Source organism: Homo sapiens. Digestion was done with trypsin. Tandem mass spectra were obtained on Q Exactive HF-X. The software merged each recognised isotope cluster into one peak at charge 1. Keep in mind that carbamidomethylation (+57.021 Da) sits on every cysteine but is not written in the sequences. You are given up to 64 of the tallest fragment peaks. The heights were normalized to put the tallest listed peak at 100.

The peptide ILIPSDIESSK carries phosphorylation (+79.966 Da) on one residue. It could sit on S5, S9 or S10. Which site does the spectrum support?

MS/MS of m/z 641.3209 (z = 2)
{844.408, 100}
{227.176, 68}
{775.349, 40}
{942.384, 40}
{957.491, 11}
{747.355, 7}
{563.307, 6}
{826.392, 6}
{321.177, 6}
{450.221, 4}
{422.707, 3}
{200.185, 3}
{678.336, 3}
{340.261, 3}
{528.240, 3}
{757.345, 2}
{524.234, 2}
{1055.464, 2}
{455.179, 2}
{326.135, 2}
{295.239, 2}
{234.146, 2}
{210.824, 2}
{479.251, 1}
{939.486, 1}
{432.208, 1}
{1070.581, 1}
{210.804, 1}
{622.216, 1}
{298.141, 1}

The ions y3 at 321.177, y4 at 450.221 and y5 at 563.307 fit S5 and not S9. For y3 at 321.177, y4 at 450.221 and y5 at 563.307, S5 gives a match and placement on S10 gives none. The modified site is S5, giving ILIPS(+79.97)DIESSK.

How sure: 99%
Ion assignments: 227.176 b2, 234.146 y2, 321.177 y3, 340.261 b3, 422.707 y8-H3PO4++, 432.208 y4-H2O, 450.221 y4, 479.251 y9-H3PO4++, 528.240 y9++, 563.307 y5, 622.216 int. PS(+79.97)DIE, 678.336 y6, 747.355 y7-H3PO4, 844.408 y8-H3PO4, 942.384 y8, 957.491 y9-H3PO4, 1055.464 y9, 1070.581 y10-H3PO4